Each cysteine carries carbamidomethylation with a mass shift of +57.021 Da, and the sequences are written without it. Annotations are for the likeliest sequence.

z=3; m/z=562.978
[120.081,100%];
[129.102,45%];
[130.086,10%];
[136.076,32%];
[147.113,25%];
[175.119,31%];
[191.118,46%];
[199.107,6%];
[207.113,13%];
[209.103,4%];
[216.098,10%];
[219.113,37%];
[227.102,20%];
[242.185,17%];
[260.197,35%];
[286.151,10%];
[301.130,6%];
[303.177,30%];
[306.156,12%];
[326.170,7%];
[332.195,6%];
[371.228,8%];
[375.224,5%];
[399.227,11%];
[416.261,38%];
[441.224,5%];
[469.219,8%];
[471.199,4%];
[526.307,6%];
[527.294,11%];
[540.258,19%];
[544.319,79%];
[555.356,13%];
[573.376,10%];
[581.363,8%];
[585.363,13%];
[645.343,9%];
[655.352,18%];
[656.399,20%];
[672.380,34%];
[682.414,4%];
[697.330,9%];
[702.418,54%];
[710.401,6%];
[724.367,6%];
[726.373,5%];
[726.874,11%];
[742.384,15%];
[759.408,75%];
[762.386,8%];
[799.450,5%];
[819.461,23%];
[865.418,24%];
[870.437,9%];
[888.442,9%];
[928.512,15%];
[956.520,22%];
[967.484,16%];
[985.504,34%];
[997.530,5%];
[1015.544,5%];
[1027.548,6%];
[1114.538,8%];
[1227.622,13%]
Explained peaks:
120.081  imm F
544.319  y4
759.408  y6
702.418  b6
191.118  a2
416.261  y3
219.113  b2
672.380  y5
985.504  y8
175.119  y1
303.177  y2
227.102  EP internal
655.352  y5-NH3
242.185  LK internal
928.512  b8
742.384  y6-NH3
1227.622  y10
527.294  y4-NH3
216.098  SQ internal
286.151  y2-NH3
573.376  b5
870.437  y7-H2O
371.228  KLE internal
1114.538  y9
526.307  y4-H2O
199.107  EP-CO internal
332.195  b3
1015.544  b9
997.530  b9-H2O
Proposed peptide: FALKLEPESQQIQR, 99%
Share of listed intensity explained: 62% | Backbone bonds with an ion: 11 of 13 | Protein: NMDA receptor-regulated protein 1 (SMACR_03026, A0A8S8ZTY5) | Location: 102-115 | Organism: Sordaria macrospora | Measured neutral mass: 1685.912 Da | Order taken from the database: F1-A2, P7-E8

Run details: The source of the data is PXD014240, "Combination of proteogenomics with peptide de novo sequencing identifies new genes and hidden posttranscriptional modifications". In terms of species, the sample is from Sordaria macrospora. Sample details: strain: R19027 (wild type); genotype: wild type; genome: PRJNA391581; material: mycelium; time: 7 days; medium: BMM liquid medium; method: trypsin digestion, pH 8. The proteins were cleaved with trypsin.